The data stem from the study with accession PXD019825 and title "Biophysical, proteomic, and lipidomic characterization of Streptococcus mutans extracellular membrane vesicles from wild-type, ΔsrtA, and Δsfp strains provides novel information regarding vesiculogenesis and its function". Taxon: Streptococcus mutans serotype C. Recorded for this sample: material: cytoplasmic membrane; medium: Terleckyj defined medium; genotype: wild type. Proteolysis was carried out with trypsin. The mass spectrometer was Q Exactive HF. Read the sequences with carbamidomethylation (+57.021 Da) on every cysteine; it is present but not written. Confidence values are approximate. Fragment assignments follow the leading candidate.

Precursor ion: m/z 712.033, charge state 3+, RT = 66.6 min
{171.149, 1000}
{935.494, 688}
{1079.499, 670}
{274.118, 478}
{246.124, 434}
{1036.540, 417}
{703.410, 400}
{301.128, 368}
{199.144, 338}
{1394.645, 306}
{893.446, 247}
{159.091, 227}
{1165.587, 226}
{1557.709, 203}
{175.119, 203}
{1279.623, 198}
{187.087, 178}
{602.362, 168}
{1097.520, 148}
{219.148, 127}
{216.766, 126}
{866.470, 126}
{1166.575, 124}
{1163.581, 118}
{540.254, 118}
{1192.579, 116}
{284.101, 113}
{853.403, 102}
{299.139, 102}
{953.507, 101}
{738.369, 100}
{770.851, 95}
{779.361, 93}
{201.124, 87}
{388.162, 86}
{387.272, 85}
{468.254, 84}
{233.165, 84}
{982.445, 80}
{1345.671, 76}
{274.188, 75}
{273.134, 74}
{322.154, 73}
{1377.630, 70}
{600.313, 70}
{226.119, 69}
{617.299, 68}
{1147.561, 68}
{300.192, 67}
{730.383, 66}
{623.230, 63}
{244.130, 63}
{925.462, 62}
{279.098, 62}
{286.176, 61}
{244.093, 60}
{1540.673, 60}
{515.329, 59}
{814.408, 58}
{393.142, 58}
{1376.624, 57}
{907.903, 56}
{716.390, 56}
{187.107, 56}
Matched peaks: 935.49 = y8; 468.25 = y8++; 600.31 = b9++; 730.38 = b11++ +FI; 187.11 = y2-NH3; 244.13 = y3-NH3; 814.41 = b12-H2O++; 159.09 = immonium W
Peptide matches:
  ERLQYQFHPFIWEVGGK	0.60
  something unlisted	0.40
Observed mass: 2133.077 Da